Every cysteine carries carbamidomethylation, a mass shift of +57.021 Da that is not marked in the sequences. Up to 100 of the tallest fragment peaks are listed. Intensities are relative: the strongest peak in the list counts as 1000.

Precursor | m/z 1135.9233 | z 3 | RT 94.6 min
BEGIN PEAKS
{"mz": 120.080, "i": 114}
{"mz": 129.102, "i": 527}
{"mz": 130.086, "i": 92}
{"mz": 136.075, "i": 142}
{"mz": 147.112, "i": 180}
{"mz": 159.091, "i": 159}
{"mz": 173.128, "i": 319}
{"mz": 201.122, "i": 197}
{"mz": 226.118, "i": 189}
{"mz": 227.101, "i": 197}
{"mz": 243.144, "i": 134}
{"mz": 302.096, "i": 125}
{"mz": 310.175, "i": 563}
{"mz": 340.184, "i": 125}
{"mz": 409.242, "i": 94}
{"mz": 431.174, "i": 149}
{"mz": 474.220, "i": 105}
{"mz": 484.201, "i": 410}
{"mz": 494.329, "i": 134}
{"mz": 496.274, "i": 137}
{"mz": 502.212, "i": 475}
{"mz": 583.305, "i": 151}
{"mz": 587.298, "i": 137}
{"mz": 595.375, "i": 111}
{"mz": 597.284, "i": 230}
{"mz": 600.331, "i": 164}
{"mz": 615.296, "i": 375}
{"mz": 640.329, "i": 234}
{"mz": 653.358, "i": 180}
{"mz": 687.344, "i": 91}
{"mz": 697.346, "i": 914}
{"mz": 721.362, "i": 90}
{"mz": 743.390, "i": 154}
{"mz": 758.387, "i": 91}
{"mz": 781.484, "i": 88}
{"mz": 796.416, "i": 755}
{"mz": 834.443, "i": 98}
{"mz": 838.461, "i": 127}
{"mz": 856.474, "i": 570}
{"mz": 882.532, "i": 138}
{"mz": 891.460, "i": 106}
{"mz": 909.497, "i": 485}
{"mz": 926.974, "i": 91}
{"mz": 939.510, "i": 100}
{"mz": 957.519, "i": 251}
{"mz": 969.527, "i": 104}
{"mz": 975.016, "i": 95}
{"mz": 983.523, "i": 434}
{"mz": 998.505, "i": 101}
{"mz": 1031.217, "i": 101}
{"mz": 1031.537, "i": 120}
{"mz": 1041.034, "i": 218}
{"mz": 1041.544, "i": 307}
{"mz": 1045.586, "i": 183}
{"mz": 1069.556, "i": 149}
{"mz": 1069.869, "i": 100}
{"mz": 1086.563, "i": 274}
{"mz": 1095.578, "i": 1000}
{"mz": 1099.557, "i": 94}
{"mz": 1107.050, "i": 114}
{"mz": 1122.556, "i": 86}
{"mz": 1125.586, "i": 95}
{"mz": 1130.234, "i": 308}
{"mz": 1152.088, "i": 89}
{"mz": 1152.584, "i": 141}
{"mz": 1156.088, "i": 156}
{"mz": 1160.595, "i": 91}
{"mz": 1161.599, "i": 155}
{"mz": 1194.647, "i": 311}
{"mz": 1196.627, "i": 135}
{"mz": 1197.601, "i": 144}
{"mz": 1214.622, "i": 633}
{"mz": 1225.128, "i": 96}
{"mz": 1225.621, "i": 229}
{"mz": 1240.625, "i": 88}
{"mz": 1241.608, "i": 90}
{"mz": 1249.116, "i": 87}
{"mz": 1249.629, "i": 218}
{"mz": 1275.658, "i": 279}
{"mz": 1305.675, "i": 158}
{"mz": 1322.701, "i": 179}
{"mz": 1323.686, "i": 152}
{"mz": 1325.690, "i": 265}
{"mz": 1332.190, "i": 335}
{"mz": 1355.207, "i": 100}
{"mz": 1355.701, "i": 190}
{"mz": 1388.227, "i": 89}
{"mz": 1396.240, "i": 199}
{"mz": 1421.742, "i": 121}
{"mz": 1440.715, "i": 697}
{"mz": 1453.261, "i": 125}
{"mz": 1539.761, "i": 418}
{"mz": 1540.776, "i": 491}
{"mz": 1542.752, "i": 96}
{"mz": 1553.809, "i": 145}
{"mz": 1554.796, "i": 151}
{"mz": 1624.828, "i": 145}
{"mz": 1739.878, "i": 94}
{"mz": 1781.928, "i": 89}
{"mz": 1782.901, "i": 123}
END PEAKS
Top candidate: SLDDALKLTEQPELANKVDMVWIVGGSSVYK
How sure: 99%
Mods: none; Molecular formula: C152H245N37O49S; Share of listed intensity explained: 82%; From protein: Dihydrofolate reductase (DHFR, P00374); Species: Homo sapiens; Neutral mass: 3404.748 Da
Marked peaks:
y1 +K	147.112
y2 +Y	310.175
y3 +V	409.242
y4 +S	496.274
y5 +S	583.305
y6 +G	640.329
y7 +G	697.346
y8 +V	796.416
y9 +I	909.497
y10 +W	1095.578
y11 +V	1194.647
y12 +M	1325.690
y14 +VD	1539.761
y15++ +K	834.443
y16 +N	1781.928
y16++	891.460
y17++ +A	926.974
y21++	1160.595
y22++ +E	1225.128
y23++ +T	1275.658
y24++ +L	1332.190
y25++ +K	1396.240
b2 +SL	201.122
b4 +DD	431.174
b5 +A	502.212
b6 +L	615.296
b7 +K	743.390
b8 +L	856.474
b9 +T	957.519
b10 +E	1086.563
b11 +Q	1214.622
b13 +PE	1440.715
b14 +L	1553.809
b15 +A	1624.828
b18++ +NKV	983.523
b19++ +D	1041.034
b21++ +MV	1156.088
b22++ +W	1249.116
b23++ +I	1305.675
b24++ +V	1355.207
y1-H2O	129.102
y1-NH3	130.086
y21-NH3++	1152.088
y24-NH3++	1323.686
b5-H2O	484.201
b6-H2O	597.284
b8-H2O	838.461
b9-H2O	939.510
b11-NH3	1197.601
b18-NH3++	975.016
b22-NH3++	1240.625
a2	173.128
a5	474.220
a6	587.298
parent-NH3+++	1130.234
internal QP	226.118
internal PE	227.101
internal NK	243.144
internal DDA	302.096
internal PEL	340.184
internal PELANK	653.358
imm Y	136.075
imm W	159.091
b19++ M+1	1041.544
y21-NH3++ M+1	1152.584
y22++ M+1	1225.621
b24++ M+1	1355.701
y14 M+1	1540.776

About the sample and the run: Sampled organism(s): Homo sapiens. Sample details: extract: whole proteome; method: triplex SILAC (light/medium/heavy), basic reversed-phase fractionation, Q Exactive; silac mix: light lenalidomide 1 uM, medium lenalidomide 10 uM, heavy DMSO; fraction: 23. Protein digestion was performed with trypsin. Fragmentation type: HCD.